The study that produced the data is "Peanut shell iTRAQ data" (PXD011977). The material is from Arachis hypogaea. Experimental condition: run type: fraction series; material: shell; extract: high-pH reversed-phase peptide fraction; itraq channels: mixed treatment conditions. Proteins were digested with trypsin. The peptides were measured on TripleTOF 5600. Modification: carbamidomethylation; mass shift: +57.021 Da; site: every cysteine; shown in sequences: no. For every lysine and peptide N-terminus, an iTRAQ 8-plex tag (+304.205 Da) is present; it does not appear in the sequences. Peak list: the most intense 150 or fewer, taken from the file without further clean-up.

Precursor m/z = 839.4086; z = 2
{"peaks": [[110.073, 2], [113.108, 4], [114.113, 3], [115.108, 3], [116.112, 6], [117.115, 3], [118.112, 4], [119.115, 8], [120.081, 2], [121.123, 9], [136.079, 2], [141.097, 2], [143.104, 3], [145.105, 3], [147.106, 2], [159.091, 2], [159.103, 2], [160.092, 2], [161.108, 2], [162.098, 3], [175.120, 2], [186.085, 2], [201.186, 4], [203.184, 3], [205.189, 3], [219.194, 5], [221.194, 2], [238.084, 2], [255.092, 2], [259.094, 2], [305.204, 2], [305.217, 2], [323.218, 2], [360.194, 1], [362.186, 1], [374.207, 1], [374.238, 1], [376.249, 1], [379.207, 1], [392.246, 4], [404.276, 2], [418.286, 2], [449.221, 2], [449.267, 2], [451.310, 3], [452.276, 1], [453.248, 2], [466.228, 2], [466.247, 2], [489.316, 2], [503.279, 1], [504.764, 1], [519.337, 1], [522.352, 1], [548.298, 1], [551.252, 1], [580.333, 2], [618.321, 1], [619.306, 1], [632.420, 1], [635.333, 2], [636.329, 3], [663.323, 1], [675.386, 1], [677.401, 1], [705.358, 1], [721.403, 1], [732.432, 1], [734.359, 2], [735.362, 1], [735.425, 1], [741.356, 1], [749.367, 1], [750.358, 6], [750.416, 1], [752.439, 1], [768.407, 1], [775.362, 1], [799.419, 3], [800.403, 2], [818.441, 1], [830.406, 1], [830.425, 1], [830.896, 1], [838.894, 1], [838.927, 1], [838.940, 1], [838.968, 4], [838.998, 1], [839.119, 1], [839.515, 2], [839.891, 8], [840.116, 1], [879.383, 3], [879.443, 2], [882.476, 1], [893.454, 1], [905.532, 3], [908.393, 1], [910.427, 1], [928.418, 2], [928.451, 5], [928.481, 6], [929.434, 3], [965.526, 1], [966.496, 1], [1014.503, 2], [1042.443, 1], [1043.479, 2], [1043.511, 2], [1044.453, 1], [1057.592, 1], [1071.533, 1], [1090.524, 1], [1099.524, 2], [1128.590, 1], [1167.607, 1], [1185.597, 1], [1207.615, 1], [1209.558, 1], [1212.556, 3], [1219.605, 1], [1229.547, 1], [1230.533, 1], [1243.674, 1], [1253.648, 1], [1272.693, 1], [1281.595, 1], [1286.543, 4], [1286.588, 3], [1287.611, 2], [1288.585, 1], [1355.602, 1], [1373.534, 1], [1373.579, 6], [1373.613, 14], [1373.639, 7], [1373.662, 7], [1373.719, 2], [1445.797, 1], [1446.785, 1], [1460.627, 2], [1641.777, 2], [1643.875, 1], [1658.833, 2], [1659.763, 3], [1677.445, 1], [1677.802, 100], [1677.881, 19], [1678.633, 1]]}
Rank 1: SGWDEYGISFGR
Reliability: 0.70
What each peak is: 113.11 is reporter ion; 114.11 is reporter ion; 115.11 is reporter ion; 116.11 is reporter ion; 117.12 is reporter ion; 118.11 is reporter ion; 119.12 is reporter ion; 136.08 is Imm-Y; 159.09 is Imm-W; 175.12 is y1; 362.19 is y3-NH3; 379.21 is y3; 392.25 is b1; 449.22 is y4-NH3; 449.27 is b2; 466.25 is y4; 635.33 is b3; 750.36 is b4; 799.42 is y7; 830.41 is precursor-H2O^2; 830.90 is precursor-NH3^2; 910.43 is y8-H2O; 928.45 is y8; 1043.48 is y9; 1212.56 is y10-NH3; 1229.55 is y10; 1281.60 is b9-H2O; 1286.59 is y11